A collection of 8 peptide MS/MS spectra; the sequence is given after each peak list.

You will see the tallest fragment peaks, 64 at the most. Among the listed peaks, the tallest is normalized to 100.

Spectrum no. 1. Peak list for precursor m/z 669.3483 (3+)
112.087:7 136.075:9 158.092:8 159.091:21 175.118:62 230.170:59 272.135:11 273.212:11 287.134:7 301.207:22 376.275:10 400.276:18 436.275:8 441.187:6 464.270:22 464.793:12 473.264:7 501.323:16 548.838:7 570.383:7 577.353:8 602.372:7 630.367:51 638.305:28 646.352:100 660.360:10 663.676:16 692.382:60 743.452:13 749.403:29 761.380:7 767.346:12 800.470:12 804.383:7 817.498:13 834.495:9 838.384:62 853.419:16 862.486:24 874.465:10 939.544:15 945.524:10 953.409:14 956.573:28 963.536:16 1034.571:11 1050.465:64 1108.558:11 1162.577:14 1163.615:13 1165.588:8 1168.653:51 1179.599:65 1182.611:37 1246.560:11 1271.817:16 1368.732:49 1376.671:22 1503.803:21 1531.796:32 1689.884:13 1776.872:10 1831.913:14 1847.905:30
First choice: [+229.1629]-AVTELGRPDAEYWNR, probability 0.99
Modifications: a TMT 6/10/11-plex tag on the N-terminus
Elemental formula: C86[13C]4H137N24[15N]O27
Explained peaks: 112.087 is imm. R-NH3 | 136.075 is imm. Y | 158.092 is y1-NH3+ | 159.091 is imm. W | 175.118 is y1+ | 230.170 is whole tag | 272.135 is y2-NH3+ | 273.212 is a1+ | 301.207 is b1+ | 400.276 is b2+ | 501.323 is b3+ | 602.372 is a4+ | 630.367 is b4+ | 638.305 is y4+ | 663.676 is p-NH3+++ | 743.452 is b5+ | 767.346 is y5+ | 800.470 is b6+ | 838.384 is y6+ | 853.419 is y14++ | 939.544 is b7-NH3+ | 953.409 is y7+ | 956.573 is b7+ | 1050.465 is y8+ | 1168.653 is b9+ | 1246.560 is y10-NH3+ | 1368.732 is b11+ | 1376.671 is y11+ | 1503.803 is a12+ | 1531.796 is b12+ | 1831.913 is b14+

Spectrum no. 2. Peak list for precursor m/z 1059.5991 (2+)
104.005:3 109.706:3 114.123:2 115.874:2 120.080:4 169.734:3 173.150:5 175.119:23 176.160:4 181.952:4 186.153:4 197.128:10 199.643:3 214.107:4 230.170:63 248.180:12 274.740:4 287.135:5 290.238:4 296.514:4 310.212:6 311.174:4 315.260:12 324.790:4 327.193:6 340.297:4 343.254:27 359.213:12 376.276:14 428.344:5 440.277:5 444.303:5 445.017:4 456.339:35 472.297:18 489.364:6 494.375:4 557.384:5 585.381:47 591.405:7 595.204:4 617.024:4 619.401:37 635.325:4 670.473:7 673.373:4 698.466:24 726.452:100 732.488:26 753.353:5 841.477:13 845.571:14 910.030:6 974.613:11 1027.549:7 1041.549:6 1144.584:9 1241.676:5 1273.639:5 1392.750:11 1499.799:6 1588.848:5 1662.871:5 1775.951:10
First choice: [+229.1629]-LLYLLESTDDPVIIER, probability 0.99
Modifications: a TMT 6/10/11-plex tag on the N-terminus
Elemental formula: C94[13C]4H161N20[15N]O30
Explained peaks: 175.119 is y1+ | 197.128 is PV internal | 230.170 is whole tag | 287.135 is y2-NH3+ | 310.212 is PVI internal | 315.260 is a1+ | 343.254 is b1+ | 428.344 is a2+ | 456.339 is b2+ | 591.405 is a3+ | 619.401 is b3+ | 726.452 is y6+ | 732.488 is b4+ | 841.477 is y7+ | 845.571 is b5+ | 974.613 is b6+ | 1144.584 is y10+ | 1273.639 is y11+ | 1392.750 is b10+ | 1499.799 is y13+ | 1662.871 is y14+ | 1775.951 is y15+

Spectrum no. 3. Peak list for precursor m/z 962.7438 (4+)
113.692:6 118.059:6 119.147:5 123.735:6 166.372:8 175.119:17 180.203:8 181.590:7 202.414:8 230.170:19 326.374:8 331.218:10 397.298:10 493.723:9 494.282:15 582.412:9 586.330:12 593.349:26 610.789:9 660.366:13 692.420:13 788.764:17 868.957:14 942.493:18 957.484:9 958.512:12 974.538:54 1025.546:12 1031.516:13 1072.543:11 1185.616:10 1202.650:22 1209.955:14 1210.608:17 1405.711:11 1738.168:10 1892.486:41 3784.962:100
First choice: [+229.1629]-TYVVTGNM[+15.9949]GSNDK[+229.1629]VGDFVATDLDTGRPSTTVR, probability 0.90
Modifications: a TMT 6/10/11-plex tag on the N-terminus, oxidation on M8 and a TMT 6/10/11-plex tag on K13
Elemental formula: C158[13C]8H269N43[15N]2O57S
From protein: Desmoglein-1 (DSG1, Q02413)
Protein positions: 391-422
Explained peaks: 175.119 is y1+ | 230.170 is whole tag | 331.218 is b1+ | 494.282 is b2+ | 593.349 is b3+ | 660.366 is y6+ | 692.420 is b4+ | 788.764 is y20+++ | 974.538 is y9+ | 1072.543 is y10-NH3+ | 1185.616 is y11-NH3+ | 1202.650 is y11+

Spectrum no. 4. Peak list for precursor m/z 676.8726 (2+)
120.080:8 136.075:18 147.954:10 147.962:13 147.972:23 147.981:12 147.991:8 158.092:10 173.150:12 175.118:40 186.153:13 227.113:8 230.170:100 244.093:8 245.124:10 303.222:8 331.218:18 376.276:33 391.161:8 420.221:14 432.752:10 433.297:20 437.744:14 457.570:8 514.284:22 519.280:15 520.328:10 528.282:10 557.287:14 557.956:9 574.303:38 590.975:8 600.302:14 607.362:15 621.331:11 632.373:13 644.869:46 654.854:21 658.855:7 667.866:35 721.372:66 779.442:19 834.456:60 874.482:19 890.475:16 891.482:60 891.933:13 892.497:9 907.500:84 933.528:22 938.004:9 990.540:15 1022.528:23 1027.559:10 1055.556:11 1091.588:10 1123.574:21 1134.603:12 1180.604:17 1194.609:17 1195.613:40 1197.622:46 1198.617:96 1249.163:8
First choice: [+229.1629]-TDQFLVGTSR, probability 0.99
Modifications: a TMT 6/10/11-plex tag on the N-terminus
Elemental formula: C56[13C]4H98N15[15N]O19
From protein: Echinoderm microtubule-associated protein-like 4 (EML4, A0A8C0TUU9)
Protein positions: 588-597
Explained peaks: 120.080 is imm. F | 158.092 is y1-NH3+ | 175.118 is y1+ | 230.170 is whole tag | 245.124 is y2-NH3+ | 303.222 is a1+ | 331.218 is b1+ | 391.161 is DQF internal | 420.221 is y4+ | 574.303 is b3+ | 632.373 is y6+ | 667.866 is p-H2O++ | 721.372 is b4+ | 779.442 is y7+ | 834.456 is b5+ | 890.475 is y8-NH3+ | 907.500 is y8+ | 933.528 is b6+ | 990.540 is b7+ | 1022.528 is y9+ | 1091.588 is b8+

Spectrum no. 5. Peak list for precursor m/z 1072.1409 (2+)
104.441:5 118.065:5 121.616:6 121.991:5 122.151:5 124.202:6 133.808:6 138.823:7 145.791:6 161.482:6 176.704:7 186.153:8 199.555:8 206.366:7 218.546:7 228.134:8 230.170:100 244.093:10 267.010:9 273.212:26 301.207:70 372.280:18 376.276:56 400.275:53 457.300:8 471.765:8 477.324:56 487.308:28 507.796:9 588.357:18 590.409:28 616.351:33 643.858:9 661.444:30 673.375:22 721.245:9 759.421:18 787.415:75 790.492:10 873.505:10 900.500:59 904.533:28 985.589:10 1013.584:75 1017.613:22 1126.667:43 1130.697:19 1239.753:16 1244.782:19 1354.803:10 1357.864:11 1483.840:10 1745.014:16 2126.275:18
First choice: [+229.1629]-AVSEGNLLLLNEALTK[+229.1629], probability 0.99
Modifications: a TMT 6/10/11-plex tag on the N-terminus and a TMT 6/10/11-plex tag on K16
Elemental formula: C90[13C]8H169N21[15N]2O29
From protein: PCI domain-containing protein 2 (PCID2, A0A8C0S4B1)
Protein positions: 296-311
Explained peaks: 228.134 is NL internal | 230.170 is whole tag | 244.093 is NE internal | 273.212 is a1+ | 301.207 is b1+ | 372.280 is a2+ | 376.276 is y1+ | 400.275 is b2+ | 477.324 is y2+ | 487.308 is b3+ | 588.357 is a4+ | 590.409 is y3+ | 616.351 is b4+ | 661.444 is y4+ | 673.375 is b5+ | 759.421 is a6+ | 787.415 is b6+ | 790.492 is y5+ | 900.500 is b7+ | 904.533 is y6+ | 985.589 is a8+ | 1013.584 is b8+ | 1017.613 is y7+ | 1126.667 is b9+ | 1130.697 is y8+ | 1239.753 is b10+

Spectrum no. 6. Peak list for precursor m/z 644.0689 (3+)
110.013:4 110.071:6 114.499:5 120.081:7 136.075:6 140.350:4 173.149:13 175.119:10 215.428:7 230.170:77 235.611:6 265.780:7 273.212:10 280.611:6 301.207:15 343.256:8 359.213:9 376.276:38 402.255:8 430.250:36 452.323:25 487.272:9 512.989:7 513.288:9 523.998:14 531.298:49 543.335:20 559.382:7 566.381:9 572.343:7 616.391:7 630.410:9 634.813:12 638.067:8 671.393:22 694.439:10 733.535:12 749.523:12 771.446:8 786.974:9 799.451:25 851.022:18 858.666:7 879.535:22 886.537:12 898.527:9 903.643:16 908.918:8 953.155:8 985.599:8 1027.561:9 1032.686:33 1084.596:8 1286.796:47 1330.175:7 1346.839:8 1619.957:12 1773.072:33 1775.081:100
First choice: [+229.1629]-AELQQVEGLK[+229.1629]K[+229.1629], probability 0.99
Modifications: a TMT 6/10/11-plex tag on the N-terminus, a TMT 6/10/11-plex tag on K10 and a TMT 6/10/11-plex tag on K11
Elemental formula: C78[13C]12H155N18[15N]3O24
Explained peaks: 230.170 is whole tag | 273.212 is a1+ | 301.207 is b1+ | 376.276 is y1+ | 402.255 is a2+ | 430.250 is b2+ | 452.323 is y4++ | 543.335 is b3+ | 566.381 is y6++ | 630.410 is y7++ | 638.067 is p-H2O+++ | 671.393 is b4+ | 694.439 is y8++ | 733.535 is y2+ | 799.451 is b5+ | 898.527 is b6+ | 903.643 is y4+ | 1027.561 is b7+ | 1032.686 is y5+ | 1084.596 is b8+

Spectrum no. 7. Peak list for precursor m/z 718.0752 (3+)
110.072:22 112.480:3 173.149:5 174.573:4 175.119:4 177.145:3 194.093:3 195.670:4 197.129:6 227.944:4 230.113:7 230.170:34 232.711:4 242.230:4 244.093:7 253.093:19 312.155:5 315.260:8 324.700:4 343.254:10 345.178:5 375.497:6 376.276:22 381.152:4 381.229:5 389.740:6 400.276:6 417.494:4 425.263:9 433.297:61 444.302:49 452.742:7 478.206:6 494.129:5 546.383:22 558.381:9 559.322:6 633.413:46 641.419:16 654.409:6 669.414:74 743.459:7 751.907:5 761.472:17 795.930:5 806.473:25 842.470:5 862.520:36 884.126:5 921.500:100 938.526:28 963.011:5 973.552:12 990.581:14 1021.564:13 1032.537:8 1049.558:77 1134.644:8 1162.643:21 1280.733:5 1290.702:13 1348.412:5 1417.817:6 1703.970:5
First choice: [+229.1629]-LTPQHDQIQTQSLGK[+229.1629], probability 0.99
Modifications: a TMT 6/10/11-plex tag on the N-terminus and a TMT 6/10/11-plex tag on K15
Elemental formula: C88[13C]8H160N24[15N]2O29
From protein: 5'-(N(7)-methylguanosine 5'-triphospho)-[mRNA] hydrolase (DCP1A, A0A8P0NAV0)
Protein positions: 451-465
Explained peaks: 110.072 is imm. H | 230.113 is QT internal | 230.170 is whole tag | 244.093 is DQ internal | 253.093 is HD internal | 315.260 is a1+ | 343.254 is b1+ | 376.276 is y1+ | 381.152 is QHD internal | 433.297 is y2+ | 444.302 is b2+ | 452.742 is b6-NH3++ | 478.206 is PQHD internal | 546.383 is y3+ | 633.413 is y4+ | 641.419 is a4+ | 669.414 is b4+ | 743.459 is y5-H2O+ | 761.472 is y5+ | 806.473 is b5+ | 862.520 is y6+ | 921.500 is b6+ | 973.552 is y7-NH3+ | 990.581 is y7+ | 1021.564 is a7+ | 1032.537 is b7-NH3+ | 1049.558 is b7+ | 1134.644 is a8+ | 1162.643 is b8+ | 1290.702 is b9+

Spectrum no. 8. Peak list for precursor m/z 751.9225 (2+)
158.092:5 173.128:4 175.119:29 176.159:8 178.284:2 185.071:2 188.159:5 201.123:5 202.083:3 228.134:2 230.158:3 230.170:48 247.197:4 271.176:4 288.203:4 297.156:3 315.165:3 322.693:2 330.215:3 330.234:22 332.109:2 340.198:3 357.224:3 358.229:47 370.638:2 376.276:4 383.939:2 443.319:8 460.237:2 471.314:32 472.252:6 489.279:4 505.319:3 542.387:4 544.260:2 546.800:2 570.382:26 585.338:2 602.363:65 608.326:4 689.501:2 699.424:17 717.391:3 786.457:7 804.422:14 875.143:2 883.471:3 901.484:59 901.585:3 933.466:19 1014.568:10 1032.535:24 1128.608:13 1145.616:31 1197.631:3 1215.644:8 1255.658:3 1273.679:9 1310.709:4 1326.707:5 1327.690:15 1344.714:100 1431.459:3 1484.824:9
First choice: [+229.1629]-QLVESDINSLR, probability 0.99
Modifications: a TMT 6/10/11-plex tag on the N-terminus
Elemental formula: C61[13C]4H112N17[15N]O22
Explained peaks: 158.092 is y1-NH3+ | 173.128 is SL-CO internal | 175.119 is y1+ | 201.123 is SL internal | 202.083 is NS internal | 228.134 is IN internal | 230.170 is whole tag | 271.176 is y2-NH3+ | 288.203 is y2+ | 297.156 is INS-H2O internal | 315.165 is INS internal | 330.234 is a1+ | 332.109 is ESD internal | 357.224 is y3-H2O+ | 358.229 is b1+ | 443.319 is a2+ | 471.314 is b2+ | 472.252 is y4-NH3+ | 489.279 is y4+ | 542.387 is a3+ | 570.382 is b3+ | 585.338 is y5-NH3+ | 602.363 is y5+ | 699.424 is b4+ | 717.391 is y6+ | 786.457 is b5+ | 804.422 is y7+ | 883.471 is b6-H2O+ | 901.484 is b6+ | 933.466 is y8+ | 1014.568 is b7+ | 1032.535 is y9+ | 1128.608 is b8+ | 1145.616 is y10+ | 1197.631 is b9-H2O+ | 1215.644 is b9+ | 1310.709 is b10-H2O+

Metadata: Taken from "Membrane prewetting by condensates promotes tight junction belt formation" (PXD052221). The sample was obtained from Canis lupus familiaris. The sample was digested using trypsin. Spectrometer: Orbitrap Fusion Lumos.